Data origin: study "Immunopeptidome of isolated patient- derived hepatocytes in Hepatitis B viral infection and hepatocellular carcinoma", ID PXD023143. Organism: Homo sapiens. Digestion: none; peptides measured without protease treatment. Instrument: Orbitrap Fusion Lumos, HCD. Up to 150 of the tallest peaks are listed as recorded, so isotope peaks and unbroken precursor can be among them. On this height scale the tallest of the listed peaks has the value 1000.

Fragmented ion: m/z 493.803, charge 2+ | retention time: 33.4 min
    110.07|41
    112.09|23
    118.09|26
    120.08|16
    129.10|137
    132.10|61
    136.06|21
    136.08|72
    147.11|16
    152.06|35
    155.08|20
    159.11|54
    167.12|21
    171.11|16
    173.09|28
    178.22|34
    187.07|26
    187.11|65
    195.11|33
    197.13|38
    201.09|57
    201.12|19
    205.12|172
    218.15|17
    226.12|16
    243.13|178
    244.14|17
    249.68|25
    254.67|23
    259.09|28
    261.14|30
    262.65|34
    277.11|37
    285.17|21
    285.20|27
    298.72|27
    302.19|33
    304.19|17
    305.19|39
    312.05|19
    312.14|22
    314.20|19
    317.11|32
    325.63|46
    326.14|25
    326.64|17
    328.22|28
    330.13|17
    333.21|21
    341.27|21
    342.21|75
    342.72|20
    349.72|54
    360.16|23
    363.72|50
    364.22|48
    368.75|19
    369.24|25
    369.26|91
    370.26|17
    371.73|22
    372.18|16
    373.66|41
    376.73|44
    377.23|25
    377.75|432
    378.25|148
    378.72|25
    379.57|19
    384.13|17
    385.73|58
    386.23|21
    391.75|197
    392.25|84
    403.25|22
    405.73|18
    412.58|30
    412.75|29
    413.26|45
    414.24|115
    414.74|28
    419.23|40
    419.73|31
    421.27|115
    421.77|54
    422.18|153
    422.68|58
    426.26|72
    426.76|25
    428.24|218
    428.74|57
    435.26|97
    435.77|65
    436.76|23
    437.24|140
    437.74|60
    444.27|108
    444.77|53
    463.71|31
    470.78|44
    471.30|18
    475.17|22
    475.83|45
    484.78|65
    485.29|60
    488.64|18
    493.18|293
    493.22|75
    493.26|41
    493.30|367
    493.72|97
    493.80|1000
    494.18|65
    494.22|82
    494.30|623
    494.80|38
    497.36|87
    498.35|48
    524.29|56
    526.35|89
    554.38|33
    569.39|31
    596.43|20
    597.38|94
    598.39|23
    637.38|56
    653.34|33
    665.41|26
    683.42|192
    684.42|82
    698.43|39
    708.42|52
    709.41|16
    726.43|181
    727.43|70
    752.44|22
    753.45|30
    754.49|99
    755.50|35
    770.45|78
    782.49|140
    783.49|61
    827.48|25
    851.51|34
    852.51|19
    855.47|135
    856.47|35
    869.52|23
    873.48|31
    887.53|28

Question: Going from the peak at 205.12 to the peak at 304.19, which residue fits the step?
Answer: Gap of 99.07 observed, consistent with residue mass 99.07 for valine (V).

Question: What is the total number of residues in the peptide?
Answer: It has 9 residues.

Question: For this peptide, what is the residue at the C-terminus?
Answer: That is valine (V).

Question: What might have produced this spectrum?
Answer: RIVKGEVSV (very high, 99%)

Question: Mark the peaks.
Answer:
- imm(R-NH3), 112.09
- y1, 118.09
- y2-H2O, 187.11
- y2, 205.12
- y3, 304.19
- b6-H2O++, 333.21
- a3, 341.27
- b6++, 342.21
- b6++ isotope, 342.72
- b3, 369.26
- b3 isotope, 370.26
- b7++, 391.75
- b7++ isotope, 392.25
- int VKGE, 414.24
- b8-H2O++, 426.26
- b8-H2O++ isotope, 426.76
- b8++, 435.26
- b8++ isotope, 435.77
- precursor++, 493.80
- precursor++ isotope, 494.30
- b4, 497.36
- b5, 554.38
- b6-H2O, 665.41
- b6, 683.42
- b6 isotope, 684.42
- a7, 754.49
- a7 isotope, 755.50
- b7, 782.49
- b7 isotope, 783.49
- b8-H2O, 851.51
- b8-H2O isotope, 852.51
- b8, 869.52